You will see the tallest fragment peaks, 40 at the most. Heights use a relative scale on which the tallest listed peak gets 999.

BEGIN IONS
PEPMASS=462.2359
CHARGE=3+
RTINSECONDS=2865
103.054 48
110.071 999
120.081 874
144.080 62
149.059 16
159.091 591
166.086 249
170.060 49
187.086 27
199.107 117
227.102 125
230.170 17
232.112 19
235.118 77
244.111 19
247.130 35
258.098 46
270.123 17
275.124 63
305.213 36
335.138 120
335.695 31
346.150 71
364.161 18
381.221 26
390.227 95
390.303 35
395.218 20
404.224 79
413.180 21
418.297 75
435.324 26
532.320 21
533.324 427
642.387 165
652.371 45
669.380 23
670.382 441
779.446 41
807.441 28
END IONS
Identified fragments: 166.086: y1 +F, 418.297: b1 +[TMTpro]-L, 533.324: b2 +D, 670.382: b3 +H, 335.695: b3++, 807.441: b4 +H, 404.224: b4++, 652.371: b3-H2O, 395.218: b4-H2O++, 390.303: a1, 642.387: a3, 779.446: a4, 199.107: int PE-CO, 227.102: int PE, 235.118: int HP, 247.130: int HH-CO, 275.124: int HH, 346.150: int HPE-H2O, 364.161: int HPE, 413.180: int PEW, 110.071: imm H, 120.081: imm F, 159.091: imm W, 305.213: intact tag
Proposed peptides: {"[TMTpro]-LDHHPEWF": "95%"}
Formula: C60[13C]7H90N14[15N]2O16
Calculated monoisotopic mass: 1383.6896 Da
Bond coverage: 5 of 7
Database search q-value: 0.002
Source protein: Pterin-4-alpha-carbinolamine dehydratase (PCBD1, P61457)
Protein positions: 60-67
Cleavage: one end was not made by the enzyme
Order not shown by the fragments: P5-W7

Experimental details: This one is from Homo sapiens. Experimental condition: strain: PC3; fraction: 7. Proteolysis was carried out with trypsin. The measurements used Q Exactive as the mass spectrometer and HCD for fragmentation.